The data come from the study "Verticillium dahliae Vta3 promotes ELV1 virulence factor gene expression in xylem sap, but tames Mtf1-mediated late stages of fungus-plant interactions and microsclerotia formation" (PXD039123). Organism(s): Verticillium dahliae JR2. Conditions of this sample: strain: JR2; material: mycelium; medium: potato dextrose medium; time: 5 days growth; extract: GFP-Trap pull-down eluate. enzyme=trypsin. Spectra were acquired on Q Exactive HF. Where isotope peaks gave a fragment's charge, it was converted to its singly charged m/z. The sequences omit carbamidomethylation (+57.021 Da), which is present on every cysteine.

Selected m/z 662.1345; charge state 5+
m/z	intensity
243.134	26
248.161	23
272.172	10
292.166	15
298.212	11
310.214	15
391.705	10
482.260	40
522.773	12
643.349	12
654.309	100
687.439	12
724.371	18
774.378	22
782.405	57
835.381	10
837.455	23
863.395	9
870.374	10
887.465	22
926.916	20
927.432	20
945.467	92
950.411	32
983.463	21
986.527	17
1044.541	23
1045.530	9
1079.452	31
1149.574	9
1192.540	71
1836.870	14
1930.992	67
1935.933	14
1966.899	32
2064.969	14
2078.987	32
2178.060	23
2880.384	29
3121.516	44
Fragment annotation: LE internal (243.134), y2 (248.161), YK internal (292.166), b3 (298.212), y7++ (391.705), y4 (482.260), y9++ (522.773), y6 (654.309), y7 (782.405), y8 (945.467), y9 (1044.541), y16 (1930.992), y24 (2880.384)
Peptide call: AILESYFSGRHDYRPEDLIVYKGDYATK, fairly high, 90%
Cleavages seen: 9 of 27 | Measured neutral mass: 3305.636 Da | Residues the ladder does not order: A1-L3, S5-D12, Y13-I19, G23-D24, Y25-A26, T27-K28